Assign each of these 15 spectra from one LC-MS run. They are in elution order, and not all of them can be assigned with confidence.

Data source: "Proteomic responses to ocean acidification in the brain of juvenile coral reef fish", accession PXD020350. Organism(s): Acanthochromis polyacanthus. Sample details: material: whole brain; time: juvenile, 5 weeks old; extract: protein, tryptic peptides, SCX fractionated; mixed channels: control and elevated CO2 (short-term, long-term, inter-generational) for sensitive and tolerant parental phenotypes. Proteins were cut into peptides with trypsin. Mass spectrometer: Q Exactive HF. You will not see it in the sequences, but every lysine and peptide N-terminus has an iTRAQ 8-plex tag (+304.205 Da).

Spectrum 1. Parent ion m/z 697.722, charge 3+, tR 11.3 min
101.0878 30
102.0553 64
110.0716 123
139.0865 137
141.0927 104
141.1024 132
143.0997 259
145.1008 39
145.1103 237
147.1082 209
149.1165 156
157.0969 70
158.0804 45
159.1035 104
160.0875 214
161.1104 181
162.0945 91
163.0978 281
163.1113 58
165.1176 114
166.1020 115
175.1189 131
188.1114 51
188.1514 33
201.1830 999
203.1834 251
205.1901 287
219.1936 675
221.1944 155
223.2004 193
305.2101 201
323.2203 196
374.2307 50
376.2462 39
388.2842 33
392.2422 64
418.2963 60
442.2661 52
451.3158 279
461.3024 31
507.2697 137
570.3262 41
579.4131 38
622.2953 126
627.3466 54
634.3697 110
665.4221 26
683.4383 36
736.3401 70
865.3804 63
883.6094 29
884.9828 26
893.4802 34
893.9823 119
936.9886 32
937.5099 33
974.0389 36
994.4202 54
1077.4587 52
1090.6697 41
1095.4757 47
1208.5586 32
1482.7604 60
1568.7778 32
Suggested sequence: SDDNEETIKK - 0.90
Taxon: Acanthochromis polyacanthus
Peak annotations: imm. E = 102.0553; tag ion = 305.2101; b(1) = 392.2422; y(1) = 451.3158; b(2) = 507.2697; b(3) = 622.2953; b(4) = 736.3401; b(5) = 865.3804; y(2) = 883.6094; b(6) = 994.4202; b(7)-H2O = 1077.4587; b(7) = 1095.4757; b(8) = 1208.5586

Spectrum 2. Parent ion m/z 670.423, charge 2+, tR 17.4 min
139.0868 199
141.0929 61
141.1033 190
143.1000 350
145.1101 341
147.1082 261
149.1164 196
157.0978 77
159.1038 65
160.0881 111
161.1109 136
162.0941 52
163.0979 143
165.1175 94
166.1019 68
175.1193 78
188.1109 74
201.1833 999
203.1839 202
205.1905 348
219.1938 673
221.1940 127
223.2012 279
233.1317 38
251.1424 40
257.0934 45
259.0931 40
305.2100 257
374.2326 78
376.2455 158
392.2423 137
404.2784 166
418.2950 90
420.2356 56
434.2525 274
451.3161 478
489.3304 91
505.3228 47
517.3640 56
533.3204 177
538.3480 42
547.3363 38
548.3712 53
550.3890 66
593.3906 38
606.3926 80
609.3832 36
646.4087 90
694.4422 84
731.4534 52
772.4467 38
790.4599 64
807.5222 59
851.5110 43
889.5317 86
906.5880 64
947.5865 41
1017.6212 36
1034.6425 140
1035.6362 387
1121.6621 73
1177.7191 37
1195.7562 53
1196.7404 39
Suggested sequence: AIIEASK - 0.70; or EVIGSVK - 0.05
Peak annotations for the first candidate: tag ion = 305.2100; b(1) = 376.2455; y(1) = 451.3161; b(2) = 489.3304; y(2) = 538.3480; y(3) = 609.3832; b(4) = 731.4534; y(5) = 851.5110; b(6) = 889.5317

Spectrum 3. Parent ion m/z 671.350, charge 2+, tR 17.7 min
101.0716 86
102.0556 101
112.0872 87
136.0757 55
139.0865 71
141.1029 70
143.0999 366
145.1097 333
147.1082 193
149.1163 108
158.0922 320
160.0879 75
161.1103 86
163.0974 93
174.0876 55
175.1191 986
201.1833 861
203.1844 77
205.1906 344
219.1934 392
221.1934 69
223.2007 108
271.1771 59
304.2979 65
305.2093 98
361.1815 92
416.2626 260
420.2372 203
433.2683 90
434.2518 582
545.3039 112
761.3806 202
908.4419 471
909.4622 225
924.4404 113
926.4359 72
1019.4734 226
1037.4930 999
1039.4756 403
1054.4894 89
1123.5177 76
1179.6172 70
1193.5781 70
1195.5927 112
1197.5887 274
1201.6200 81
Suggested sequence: EFSEEQLR - 0.99
Taxon: Acanthochromis polyacanthus
Peak annotations: imm. Q = 101.0716; imm. E = 102.0556; imm. R-NH3 = 112.0872; y(1)-NH3 = 158.0922; y(1) = 175.1191; y(2)-NH3 = 271.1771; tag ion = 305.2093; y(3) = 416.2626; b(1) = 434.2518; y(4) = 545.3039; y(6) = 761.3806; y(7) = 908.4419; b(5) = 926.4359; b(6)-NH3 = 1037.4930; b(6) = 1054.4894

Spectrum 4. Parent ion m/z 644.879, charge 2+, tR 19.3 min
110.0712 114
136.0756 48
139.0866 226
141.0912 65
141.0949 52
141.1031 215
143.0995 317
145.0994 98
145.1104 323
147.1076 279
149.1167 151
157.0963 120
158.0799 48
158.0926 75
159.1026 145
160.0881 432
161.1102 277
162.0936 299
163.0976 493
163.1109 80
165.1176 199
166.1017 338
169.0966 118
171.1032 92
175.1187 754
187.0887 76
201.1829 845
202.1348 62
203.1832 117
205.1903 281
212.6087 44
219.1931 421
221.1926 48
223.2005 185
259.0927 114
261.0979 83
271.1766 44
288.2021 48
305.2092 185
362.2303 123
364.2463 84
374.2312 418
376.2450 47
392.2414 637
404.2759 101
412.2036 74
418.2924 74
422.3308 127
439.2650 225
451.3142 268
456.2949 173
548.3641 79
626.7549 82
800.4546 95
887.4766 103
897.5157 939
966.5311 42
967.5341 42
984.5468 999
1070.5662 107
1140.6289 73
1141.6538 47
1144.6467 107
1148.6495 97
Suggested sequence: SPSGSLPALR - 0.99
Taxon: Acanthochromis polyacanthus
Peak annotations: y(1)-NH3 = 158.0926; y(1) = 175.1187; y(2)-NH3 = 271.1766; y(2) = 288.2021; tag ion = 305.2092; a(1) = 364.2463; b(1) = 392.2414; y(4)-NH3 = 439.2650; y(4) = 456.2949; y(8) = 800.4546; y(9) = 897.5157

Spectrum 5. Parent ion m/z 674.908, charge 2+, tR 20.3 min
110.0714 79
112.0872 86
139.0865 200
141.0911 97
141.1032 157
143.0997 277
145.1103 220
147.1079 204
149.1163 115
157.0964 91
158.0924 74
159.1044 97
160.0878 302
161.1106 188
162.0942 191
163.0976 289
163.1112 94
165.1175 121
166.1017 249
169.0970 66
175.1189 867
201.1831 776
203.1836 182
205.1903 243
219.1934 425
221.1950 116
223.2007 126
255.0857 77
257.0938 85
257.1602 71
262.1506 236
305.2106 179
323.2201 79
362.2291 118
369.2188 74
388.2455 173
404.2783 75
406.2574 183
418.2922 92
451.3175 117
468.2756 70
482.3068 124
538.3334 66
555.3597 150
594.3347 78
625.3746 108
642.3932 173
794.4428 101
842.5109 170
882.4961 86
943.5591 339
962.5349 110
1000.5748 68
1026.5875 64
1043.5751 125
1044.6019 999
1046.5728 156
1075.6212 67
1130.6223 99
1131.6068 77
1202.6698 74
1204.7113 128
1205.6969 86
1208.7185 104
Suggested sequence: TTSISPALVR - 0.99
Peak annotations: imm. R-NH3 = 112.0872; y(1)-NH3 = 158.0924; y(1) = 175.1189; y(2)-NH3 = 257.1602; tag ion = 305.2106; b(1) = 406.2574; y(5)-NH3 = 538.3334; y(5) = 555.3597; b(3) = 594.3347; y(6)-NH3 = 625.3746; y(6) = 642.3932; b(5) = 794.4428; y(8) = 842.5109; y(9) = 943.5591; b(7) = 962.5349; b(8) = 1075.6212

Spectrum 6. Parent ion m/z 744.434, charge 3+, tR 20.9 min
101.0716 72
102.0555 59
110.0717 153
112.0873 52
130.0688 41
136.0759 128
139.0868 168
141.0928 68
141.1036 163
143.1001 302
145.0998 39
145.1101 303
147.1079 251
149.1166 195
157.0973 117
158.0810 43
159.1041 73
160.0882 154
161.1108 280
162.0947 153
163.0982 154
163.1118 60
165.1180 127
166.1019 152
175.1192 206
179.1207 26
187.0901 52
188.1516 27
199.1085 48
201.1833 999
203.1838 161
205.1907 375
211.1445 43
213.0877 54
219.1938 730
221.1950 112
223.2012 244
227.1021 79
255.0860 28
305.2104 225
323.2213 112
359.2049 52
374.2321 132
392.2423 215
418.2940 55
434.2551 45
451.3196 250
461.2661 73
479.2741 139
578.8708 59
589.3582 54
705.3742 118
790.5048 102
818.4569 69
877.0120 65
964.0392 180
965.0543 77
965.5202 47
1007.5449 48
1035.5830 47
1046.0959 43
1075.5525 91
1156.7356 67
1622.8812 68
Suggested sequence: SSPEIQEPIRPLEK - 0.90
Peak annotations: imm. Q = 101.0716; imm. E = 102.0555; imm. R-NH3 = 112.0873; tag ion = 305.2104; b(1) = 392.2423; y(1) = 451.3196; b(2)-H2O = 461.2661; b(2) = 479.2741; y(7)++ = 578.8708; b(4) = 705.3742; y(4) = 790.5048; b(5) = 818.4569; y(12)++ = 877.0120; b(7) = 1075.5525; y(7) = 1156.7356

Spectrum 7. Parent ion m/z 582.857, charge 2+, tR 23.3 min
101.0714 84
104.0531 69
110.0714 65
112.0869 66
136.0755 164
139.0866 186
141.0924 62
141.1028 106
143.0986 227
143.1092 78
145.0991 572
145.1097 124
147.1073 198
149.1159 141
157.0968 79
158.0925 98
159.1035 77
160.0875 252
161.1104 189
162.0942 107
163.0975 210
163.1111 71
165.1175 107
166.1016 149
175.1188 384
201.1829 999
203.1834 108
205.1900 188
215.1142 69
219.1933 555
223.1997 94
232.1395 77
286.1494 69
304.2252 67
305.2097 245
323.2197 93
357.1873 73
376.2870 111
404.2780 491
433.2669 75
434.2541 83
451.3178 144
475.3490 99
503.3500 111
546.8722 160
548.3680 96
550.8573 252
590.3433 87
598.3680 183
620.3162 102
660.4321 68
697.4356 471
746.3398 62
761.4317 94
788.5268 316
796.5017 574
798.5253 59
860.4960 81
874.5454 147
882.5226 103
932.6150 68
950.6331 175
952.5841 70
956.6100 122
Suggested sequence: VVM(+15.99)VLAGR - 0.98
Taxon: Acanthochromis polyacanthus
Peak annotations: imm. M = 104.0531; imm. R-NH3 = 112.0869; y(1)-NH3 = 158.0925; y(1) = 175.1188; y(2)-NH3 = 215.1142; y(2) = 232.1395; y(3)-NH3 = 286.1494; tag ion = 305.2097; a(1) = 376.2870; b(1) = 404.2780; a(2) = 475.3490; b(2) = 503.3500; precursor-CH4SO++ = 550.8573; y(6)-CH4SO = 598.3680; y(7)-CH4SO = 697.4356; y(7) = 761.4317

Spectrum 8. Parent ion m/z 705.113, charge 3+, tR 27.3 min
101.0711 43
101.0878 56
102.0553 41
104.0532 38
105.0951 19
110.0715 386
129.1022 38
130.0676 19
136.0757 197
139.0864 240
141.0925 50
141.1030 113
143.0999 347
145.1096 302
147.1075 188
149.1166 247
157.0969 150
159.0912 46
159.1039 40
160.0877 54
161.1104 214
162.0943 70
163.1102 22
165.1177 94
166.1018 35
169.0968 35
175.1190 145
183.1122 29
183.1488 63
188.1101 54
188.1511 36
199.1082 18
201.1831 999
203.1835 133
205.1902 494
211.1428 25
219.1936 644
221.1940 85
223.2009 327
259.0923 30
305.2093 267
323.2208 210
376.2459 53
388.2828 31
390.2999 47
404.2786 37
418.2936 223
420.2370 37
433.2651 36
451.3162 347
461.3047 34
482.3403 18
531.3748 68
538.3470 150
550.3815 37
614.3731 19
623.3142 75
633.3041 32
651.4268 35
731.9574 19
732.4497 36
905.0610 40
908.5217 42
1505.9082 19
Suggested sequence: ILKLEEQISK - 0.90
Peak annotations: imm. Q = 101.0711; imm. E = 102.0553; tag ion = 305.2093; a(1) = 390.2999; b(1) = 418.2936; y(1) = 451.3162; b(3)++ = 482.3403; b(2) = 531.3748; y(2) = 538.3470; y(3) = 651.4268; b(7)++ = 731.9574; y(5) = 908.5217

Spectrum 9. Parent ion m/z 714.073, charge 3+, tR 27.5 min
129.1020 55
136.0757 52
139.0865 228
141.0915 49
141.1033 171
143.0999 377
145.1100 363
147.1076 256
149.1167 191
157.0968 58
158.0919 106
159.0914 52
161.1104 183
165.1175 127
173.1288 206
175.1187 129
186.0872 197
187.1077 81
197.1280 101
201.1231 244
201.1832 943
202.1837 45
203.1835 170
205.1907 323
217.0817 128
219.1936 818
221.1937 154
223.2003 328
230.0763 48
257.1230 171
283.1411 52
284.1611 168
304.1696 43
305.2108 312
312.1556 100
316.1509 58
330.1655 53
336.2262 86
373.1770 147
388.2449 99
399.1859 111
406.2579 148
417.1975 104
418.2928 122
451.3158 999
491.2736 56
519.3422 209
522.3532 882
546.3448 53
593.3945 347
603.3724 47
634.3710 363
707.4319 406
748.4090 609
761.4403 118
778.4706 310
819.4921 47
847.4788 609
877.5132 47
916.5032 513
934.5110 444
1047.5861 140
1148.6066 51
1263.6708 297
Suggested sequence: TIDNVSLTDVANAAK - 0.99
Taxon: Acanthochromis polyacanthus
Peak annotations: int(AN-CO) = 158.0919; int(SL-CO) = 173.1288; int(AN) = 186.0872; int(VS) = 187.1077; int(SL) = 201.1231; int(TD) = 217.0817; int(DN) = 230.0763; int(ANA) = 257.1230; tag ion = 305.2108; int(LTD-H2O) = 312.1556; int(TDV) = 316.1509; int(LTD) = 330.1655; b(1) = 406.2579; int(SLTD) = 417.1975; y(1) = 451.3158; b(2) = 519.3422; y(2) = 522.3532; y(3) = 593.3945; b(3) = 634.3710; y(4) = 707.4319; b(4) = 748.4090; y(5)-NH3 = 761.4403; y(5) = 778.4706; b(5) = 847.4788; b(6)-H2O = 916.5032; b(6) = 934.5110; b(7) = 1047.5861; b(9) = 1263.6708

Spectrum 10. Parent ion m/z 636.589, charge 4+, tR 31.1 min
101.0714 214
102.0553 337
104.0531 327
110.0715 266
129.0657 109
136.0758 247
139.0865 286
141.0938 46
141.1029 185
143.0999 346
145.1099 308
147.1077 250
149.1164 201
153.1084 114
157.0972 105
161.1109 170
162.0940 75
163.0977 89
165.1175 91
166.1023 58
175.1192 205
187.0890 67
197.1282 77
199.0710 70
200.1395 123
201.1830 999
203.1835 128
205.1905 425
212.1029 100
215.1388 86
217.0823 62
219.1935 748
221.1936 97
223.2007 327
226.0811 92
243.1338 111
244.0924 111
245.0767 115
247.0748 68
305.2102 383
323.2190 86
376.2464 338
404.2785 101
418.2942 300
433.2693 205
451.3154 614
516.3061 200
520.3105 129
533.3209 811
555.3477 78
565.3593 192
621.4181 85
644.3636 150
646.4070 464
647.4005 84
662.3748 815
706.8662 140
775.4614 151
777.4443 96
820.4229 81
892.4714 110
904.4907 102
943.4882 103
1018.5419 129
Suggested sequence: AGTQIENIEEDFRDGLK - 0.90
Peak annotations: imm. Q = 101.0714; imm. E = 102.0553; tag ion = 305.2102; b(1) = 376.2464; b(2) = 433.2693; y(1) = 451.3154; b(3)-H2O = 516.3061; y(6)++ = 520.3105; y(3) = 621.4181; b(4)-H2O = 644.3636; b(4) = 662.3748; y(9)++ = 706.8662; b(5) = 775.4614; y(11)++ = 820.4229; b(6) = 904.4907; b(7) = 1018.5419

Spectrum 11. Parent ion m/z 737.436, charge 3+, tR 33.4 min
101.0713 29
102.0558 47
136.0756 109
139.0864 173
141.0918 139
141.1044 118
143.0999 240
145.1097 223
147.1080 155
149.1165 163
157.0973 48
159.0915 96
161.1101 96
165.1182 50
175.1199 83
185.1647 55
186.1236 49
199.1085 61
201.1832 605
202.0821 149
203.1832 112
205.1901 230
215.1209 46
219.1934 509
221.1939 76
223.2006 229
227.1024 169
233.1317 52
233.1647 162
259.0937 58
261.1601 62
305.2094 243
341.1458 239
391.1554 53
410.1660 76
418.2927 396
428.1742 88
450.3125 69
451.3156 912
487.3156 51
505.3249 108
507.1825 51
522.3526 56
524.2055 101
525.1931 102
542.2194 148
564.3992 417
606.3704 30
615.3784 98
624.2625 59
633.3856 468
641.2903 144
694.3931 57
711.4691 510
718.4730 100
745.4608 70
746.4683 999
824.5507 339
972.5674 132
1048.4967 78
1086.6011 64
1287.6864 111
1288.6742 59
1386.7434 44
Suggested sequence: LSQLPENSNVIFLK - 0.99
Peak annotations: imm. Q = 101.0713; imm. E = 102.0558; int(PE-CO) = 199.1085; int(NS) = 202.0821; int(PE) = 227.1024; int(IF-CO) = 233.1647; int(IF) = 261.1601; tag ion = 305.2094; int(PEN) = 341.1458; b(1) = 418.2927; int(PENS) = 428.1742; y(1) = 451.3156; b(2)-H2O = 487.3156; b(2) = 505.3249; int(PENSN) = 542.2194; y(2) = 564.3992; b(3)-H2O = 615.3784; b(3) = 633.3856; int(PENSNV) = 641.2903; y(3) = 711.4691; a(4) = 718.4730; b(4) = 746.4683; y(4) = 824.5507; b(6) = 972.5674; b(7) = 1086.6011; b(9) = 1287.6864; b(10) = 1386.7434

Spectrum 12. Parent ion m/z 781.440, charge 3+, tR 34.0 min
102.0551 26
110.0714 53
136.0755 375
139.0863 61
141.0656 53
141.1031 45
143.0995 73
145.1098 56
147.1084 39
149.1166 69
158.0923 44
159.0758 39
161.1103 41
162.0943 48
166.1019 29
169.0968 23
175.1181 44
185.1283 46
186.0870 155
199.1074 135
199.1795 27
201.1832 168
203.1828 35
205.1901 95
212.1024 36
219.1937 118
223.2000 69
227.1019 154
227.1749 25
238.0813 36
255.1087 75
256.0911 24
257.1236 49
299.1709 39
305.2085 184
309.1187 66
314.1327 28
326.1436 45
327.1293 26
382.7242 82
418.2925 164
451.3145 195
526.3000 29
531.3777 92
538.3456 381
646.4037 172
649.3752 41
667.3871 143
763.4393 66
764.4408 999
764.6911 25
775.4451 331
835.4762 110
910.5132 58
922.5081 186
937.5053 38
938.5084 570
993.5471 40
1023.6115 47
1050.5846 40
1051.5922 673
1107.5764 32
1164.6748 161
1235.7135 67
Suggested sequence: LLDEYLIANASAPESK - 0.99
Taxon: Acanthochromis polyacanthus
Peak annotations: imm. E = 102.0551; imm. Y = 136.0755; int(AS-H2O) = 141.0656; int(AP-CO) = 141.1031; int(AN-CO) = 158.0923; int(AS) = 159.0758; int(AP) = 169.0968; int(IA) = 185.1283; int(AN) = 186.0870; int(PE-CO) = 199.1074; int(LI-CO) = 199.1795; int(PE) = 227.1019; int(LI) = 227.1749; int(ANA) = 257.1236; int(IAN) = 299.1709; tag ion = 305.2085; int(PES) = 314.1327; y(4)++ = 382.7242; b(1) = 418.2925; y(1) = 451.3145; b(2) = 531.3777; y(2) = 538.3456; b(3) = 646.4037; y(3)-H2O = 649.3752; y(3) = 667.3871; y(4) = 764.4408; b(4) = 775.4451; y(5) = 835.4762; a(5) = 910.5132; y(6) = 922.5081; b(5) = 938.5084; y(7) = 993.5471; b(6) = 1051.5922; b(7) = 1164.6748; b(8) = 1235.7135

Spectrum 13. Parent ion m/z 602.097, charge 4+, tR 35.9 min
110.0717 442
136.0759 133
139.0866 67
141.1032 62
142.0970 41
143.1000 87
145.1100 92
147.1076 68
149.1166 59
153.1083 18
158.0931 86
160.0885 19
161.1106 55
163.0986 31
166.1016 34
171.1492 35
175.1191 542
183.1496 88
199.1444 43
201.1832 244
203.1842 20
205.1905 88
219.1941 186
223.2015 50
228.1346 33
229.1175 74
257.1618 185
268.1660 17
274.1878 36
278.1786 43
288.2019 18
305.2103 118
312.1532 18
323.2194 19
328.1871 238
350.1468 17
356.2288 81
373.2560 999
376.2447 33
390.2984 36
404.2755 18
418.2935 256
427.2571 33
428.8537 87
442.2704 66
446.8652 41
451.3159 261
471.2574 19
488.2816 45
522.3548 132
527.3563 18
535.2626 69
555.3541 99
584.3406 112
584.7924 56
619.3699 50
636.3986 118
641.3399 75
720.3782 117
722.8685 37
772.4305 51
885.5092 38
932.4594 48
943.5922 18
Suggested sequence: AQTDPDHVLYVLLNAK - 0.99
Peak annotations: imm. H = 110.0717; imm. Y = 136.0759; tag ion = 305.2103; int(PDH) = 350.1468; b(1) = 376.2447; y(1) = 451.3159; y(2) = 522.3548; b(7)++ = 535.2626; b(8)++ = 584.7924; y(3)-NH3 = 619.3699; y(3) = 636.3986; b(9)++ = 641.3399; b(4) = 720.3782; b(10)++ = 722.8685; b(6) = 932.4594

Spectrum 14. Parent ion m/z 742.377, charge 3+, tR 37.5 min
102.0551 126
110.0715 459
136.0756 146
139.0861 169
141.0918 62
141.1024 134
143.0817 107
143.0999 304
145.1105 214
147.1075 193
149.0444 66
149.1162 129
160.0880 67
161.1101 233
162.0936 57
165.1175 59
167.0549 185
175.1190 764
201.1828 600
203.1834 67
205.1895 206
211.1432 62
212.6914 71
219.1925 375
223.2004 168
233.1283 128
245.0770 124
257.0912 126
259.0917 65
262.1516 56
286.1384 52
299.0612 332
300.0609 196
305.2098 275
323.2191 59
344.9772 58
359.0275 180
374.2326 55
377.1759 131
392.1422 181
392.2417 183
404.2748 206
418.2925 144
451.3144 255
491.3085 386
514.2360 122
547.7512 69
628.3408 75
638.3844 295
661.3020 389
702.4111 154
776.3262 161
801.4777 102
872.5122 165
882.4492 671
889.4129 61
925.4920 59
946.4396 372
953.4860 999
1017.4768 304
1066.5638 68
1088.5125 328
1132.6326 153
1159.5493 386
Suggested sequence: SVFEDAIAAAGLDFHSDR - 0.99
Taxon: Acanthochromis polyacanthus
Peak annotations: imm. E = 102.0551; imm. H = 110.0715; int(AA) = 143.0817; y(1) = 175.1190; int(ED) = 245.0770; int(GLD) = 286.1384; tag ion = 305.2098; y(3) = 377.1759; int(FED) = 392.1422; b(1) = 392.2417; b(2) = 491.3085; y(4) = 514.2360; b(3) = 638.3844; y(5) = 661.3020; y(6) = 776.3262; b(5) = 882.4492; y(7) = 889.4129; a(6) = 925.4920; y(8) = 946.4396; b(6) = 953.4860; y(9) = 1017.4768; b(7) = 1066.5638; y(10) = 1088.5125; y(11) = 1159.5493

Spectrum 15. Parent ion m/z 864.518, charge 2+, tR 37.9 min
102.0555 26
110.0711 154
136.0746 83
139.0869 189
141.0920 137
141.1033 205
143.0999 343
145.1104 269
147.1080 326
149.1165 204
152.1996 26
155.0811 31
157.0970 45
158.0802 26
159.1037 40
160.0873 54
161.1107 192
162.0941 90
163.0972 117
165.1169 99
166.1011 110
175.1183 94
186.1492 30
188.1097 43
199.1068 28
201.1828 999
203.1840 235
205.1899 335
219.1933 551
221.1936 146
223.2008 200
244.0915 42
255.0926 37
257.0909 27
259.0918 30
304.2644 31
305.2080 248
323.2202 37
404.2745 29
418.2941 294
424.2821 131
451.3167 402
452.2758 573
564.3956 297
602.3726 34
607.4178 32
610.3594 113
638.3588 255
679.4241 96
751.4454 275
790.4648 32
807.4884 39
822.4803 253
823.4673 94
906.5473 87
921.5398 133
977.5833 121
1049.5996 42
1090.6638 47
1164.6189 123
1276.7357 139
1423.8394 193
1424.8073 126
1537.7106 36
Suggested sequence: FWLAVQDLK - 0.99
Peak annotations: tag ion = 305.2080; a(1) = 424.2821; y(1) = 451.3167; b(1) = 452.2758; y(2) = 564.3956; a(2) = 610.3594; b(2) = 638.3588; y(3) = 679.4241; b(3) = 751.4454; y(4)-NH3 = 790.4648; y(4) = 807.4884; b(4) = 822.4803; y(5) = 906.5473; b(5) = 921.5398; y(6) = 977.5833; b(6) = 1049.5996; y(7) = 1090.6638; b(7) = 1164.6189; y(8) = 1276.7357